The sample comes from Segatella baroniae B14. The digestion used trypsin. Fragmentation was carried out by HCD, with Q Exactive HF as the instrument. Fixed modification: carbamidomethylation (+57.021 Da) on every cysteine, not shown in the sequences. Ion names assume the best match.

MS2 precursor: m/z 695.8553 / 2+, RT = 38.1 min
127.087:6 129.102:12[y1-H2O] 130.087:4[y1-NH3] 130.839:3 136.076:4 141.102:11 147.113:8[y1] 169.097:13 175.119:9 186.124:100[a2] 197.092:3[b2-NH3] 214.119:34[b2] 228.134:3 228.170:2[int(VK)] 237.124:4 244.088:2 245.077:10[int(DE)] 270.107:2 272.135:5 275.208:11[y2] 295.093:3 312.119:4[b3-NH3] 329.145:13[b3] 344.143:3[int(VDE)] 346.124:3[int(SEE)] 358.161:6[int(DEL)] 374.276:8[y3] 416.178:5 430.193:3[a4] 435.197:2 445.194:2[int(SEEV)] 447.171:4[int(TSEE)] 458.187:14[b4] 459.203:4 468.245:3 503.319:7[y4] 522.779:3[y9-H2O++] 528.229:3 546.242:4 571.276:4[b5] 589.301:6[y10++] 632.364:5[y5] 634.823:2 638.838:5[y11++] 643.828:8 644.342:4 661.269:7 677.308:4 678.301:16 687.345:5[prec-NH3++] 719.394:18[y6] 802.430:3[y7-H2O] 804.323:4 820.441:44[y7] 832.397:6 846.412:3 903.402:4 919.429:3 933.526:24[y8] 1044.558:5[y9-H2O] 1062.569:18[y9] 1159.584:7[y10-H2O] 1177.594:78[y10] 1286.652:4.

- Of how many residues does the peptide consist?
  Residues: 12.

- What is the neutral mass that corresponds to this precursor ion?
  1389.696 Da, from (m/z − 1.00728) × 2.

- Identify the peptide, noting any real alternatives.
  NVDELTSEEVKK
Estimated probability: 0.99
Not ruled out: none close

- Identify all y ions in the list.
  y1, y2, y3, y4, y5, y6, y7, y8, y9, y10 and y11.

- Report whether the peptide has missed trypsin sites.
  Missed cleavage count: 1; located after K11.

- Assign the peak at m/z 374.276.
  You are looking at y3 at m/z 374.276, which corresponds to the last 3 residues (VKK), charge 1+.